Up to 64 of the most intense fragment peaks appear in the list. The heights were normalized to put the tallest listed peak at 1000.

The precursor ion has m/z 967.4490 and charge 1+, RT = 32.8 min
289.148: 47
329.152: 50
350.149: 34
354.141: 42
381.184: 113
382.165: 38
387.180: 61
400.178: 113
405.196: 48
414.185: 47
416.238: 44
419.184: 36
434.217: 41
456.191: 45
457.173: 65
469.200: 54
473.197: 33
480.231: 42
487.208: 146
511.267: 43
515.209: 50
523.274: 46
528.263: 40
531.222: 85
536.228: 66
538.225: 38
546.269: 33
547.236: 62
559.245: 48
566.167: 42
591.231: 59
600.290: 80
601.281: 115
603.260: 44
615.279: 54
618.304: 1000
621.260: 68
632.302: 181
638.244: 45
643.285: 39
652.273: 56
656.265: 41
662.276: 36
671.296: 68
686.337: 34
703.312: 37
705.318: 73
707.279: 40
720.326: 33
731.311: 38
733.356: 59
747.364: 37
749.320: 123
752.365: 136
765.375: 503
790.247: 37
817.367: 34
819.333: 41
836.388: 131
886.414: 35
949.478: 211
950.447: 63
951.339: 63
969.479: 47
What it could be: {"MAFPSSQSL": "confident, 99%"}
Modified residues: none
Theoretical neutral mass: 966.4481 Da
Precursor error: -6.6 ppm
Bonds covered: 6 of 8
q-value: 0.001
Order not shown by the fragments: P4-S5, S8-L9
Explained peaks: 350.149: b3 | 400.178: internal PSSQ | 419.184: internal FPSS | 434.217: y4 | 487.208: internal PSSQS | 600.290: y6-H2O | 601.281: y6-NH3 | 603.260: b6-H2O | 618.304: y6 | 621.260: b6 | 731.311: b7-H2O | 747.364: y7-H2O | 749.320: b7 | 765.375: y7 | 819.333: b8-NH3 | 836.388: y8

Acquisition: organism=Homo sapiens. Sample conditions: material: pleural effusion cells; clinical group: epithelioid malignant pleural mesothelioma; extract: HLA class I peptides (W6/32 immunoprecipitation). No digest: the peptides were measured without adding a protease. MS instrument: Bruker Daltonics timsTOF series.